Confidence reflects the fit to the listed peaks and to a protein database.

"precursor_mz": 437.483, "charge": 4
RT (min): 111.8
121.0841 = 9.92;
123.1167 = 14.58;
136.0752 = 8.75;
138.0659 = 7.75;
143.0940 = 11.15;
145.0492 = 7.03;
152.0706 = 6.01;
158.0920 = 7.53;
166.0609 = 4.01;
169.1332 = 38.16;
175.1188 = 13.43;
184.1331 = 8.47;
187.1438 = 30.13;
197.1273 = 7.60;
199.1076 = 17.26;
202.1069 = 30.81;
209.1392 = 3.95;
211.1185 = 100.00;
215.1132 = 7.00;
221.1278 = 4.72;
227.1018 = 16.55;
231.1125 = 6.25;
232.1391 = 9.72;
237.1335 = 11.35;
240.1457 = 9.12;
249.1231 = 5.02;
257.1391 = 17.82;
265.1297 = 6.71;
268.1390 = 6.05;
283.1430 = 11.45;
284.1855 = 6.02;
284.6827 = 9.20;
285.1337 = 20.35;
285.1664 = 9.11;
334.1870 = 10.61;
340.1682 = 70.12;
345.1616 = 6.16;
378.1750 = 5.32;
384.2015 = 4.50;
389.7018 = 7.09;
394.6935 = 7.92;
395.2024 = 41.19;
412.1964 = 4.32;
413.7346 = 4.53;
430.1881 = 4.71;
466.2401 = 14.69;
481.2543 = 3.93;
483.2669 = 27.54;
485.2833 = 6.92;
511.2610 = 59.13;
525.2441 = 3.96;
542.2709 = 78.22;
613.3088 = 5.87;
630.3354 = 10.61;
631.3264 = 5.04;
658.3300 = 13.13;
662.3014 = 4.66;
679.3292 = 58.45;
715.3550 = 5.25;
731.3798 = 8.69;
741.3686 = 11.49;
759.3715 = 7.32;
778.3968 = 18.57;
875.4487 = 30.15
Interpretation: (cam)-ARPEFTLPVHFYGR
Estimated confidence: 70%
Fragment annotation:
imm(Y)	136.08
y1-NH3	158.09
internal-PV-CO	169.13
y1	175.12
internal-PV	197.13
internal-PE-CO	199.11
internal-VH-CO	209.14
y2-NH3	215.11
internal-FT-CO	221.13
internal-PE	227.10
internal-FT-H2O	231.11
y2	232.14
internal-VH	237.13
internal-FT	249.12
internal-HF-CO	257.14
b2-NH3	268.14
internal-HF	285.13
b2	285.17
internal-PVH	334.19
y5 2+	340.17
y3-NH3	378.18
internal-VHF	384.20
y6 2+	389.70
y3	395.20
internal-PVHF	481.25
a4	483.27
b4	511.26
y4-NH3	525.24
y4	542.27
a5	630.34
b5	658.33
y5-NH3	662.30
y5	679.33
a6	731.38
b6-H2O	741.37
b6	759.37
y6	778.40
y7	875.45

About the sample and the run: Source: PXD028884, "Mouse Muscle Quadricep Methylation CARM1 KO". The sample is from Mus musculus. Sample details: material: quadriceps muscle; genotype: CARM1 muscle knockout; extract: monomethyl arginine immunoaffinity enrichment. Digestion protease: trypsin. Spectra from Q Exactive HF, fragmentation method HCD.